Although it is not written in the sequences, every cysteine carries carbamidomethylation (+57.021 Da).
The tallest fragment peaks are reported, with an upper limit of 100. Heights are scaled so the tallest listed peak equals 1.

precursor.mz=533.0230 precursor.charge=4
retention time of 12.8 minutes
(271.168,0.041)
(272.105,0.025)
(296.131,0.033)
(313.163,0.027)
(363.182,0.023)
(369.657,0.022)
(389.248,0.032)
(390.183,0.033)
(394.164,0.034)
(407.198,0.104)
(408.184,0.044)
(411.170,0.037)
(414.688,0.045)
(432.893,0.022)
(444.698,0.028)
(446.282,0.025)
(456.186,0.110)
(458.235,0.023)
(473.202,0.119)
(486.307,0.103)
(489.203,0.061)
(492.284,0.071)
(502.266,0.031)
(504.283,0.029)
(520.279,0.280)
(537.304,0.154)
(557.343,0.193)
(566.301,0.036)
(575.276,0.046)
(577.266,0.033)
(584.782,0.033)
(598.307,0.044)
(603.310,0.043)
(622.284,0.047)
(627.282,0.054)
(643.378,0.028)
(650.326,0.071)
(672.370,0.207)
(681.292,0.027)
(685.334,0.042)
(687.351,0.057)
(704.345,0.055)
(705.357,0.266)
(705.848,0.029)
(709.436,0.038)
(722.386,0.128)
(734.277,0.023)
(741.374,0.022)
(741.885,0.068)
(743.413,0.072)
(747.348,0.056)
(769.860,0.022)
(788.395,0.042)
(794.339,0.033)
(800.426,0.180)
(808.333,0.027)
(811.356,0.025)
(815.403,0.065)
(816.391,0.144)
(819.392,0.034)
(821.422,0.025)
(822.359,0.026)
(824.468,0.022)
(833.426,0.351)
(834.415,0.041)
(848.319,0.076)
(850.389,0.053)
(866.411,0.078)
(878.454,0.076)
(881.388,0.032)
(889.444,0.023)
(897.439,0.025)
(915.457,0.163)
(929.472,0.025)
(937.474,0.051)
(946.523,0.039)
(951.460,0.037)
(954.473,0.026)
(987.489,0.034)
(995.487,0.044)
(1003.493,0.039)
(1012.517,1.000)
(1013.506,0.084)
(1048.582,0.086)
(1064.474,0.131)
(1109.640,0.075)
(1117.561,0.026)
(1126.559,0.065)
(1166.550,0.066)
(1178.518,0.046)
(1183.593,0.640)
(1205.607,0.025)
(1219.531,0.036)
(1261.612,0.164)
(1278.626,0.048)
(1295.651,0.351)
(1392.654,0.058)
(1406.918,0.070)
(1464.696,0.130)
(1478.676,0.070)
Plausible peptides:
#1 KDYLQGQIGNPDGADAPNKK - near certain
PTMs: none; Chemical formula: C91H145N27O32; Mass error: +3.8 ppm; Matched intensity: 55%; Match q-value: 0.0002; Measured neutral mass: 2128.063 Da
Annotation: y3 at 389.248, y4 at 486.307, y5 at 557.343, y6 at 672.370, y7 at 743.413, y8 at 800.426, y9 at 915.457, y9++ at 458.235, y10 at 1012.517, y11 at 1126.559, y12 at 1183.593, y13+++ at 432.893, y15++ at 741.374, b3 at 407.198, b4 at 520.279, b6 at 705.357, b7 at 833.426, b9++ at 502.266, b10 at 1117.561, y9-H2O at 897.439, y10-NH3 at 995.487, y12-NH3 at 1166.550, y13-H2O at 1278.626, y14-NH3++ at 704.345, y15-NH3 at 1464.696, b6-H2O at 687.351, b7-H2O at 815.403, b7-NH3 at 816.391, b8-NH3 at 929.472, b13-NH3++ at 685.334, a4 at 492.284

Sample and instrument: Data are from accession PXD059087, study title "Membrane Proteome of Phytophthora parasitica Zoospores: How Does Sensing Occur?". The sample was taken from Phytophthora nicotianae. The study asks which membrane proteins of Phytophthora parasitica zoospores could mediate environmental sensing, and whether they are polarized between flagella and cell body. Flagella and cell bodies were separated by vortexing, enriched for membrane proteins, gel-fractionated into bands and analysed by label-free LC-MS/MS in four biological replicates per fraction. Sample details: material: zoospore flagella membrane fraction; time: zoospore stage; medium: V8 liquid medium, then 2% water agar for 7 days, zoospores released in water; extract: membrane-enriched (Mem-PER), SDS-PAGE gel band in-gel tryptic digest. Proteolysis: trypsin. The peptides were measured on timsTOF Pro.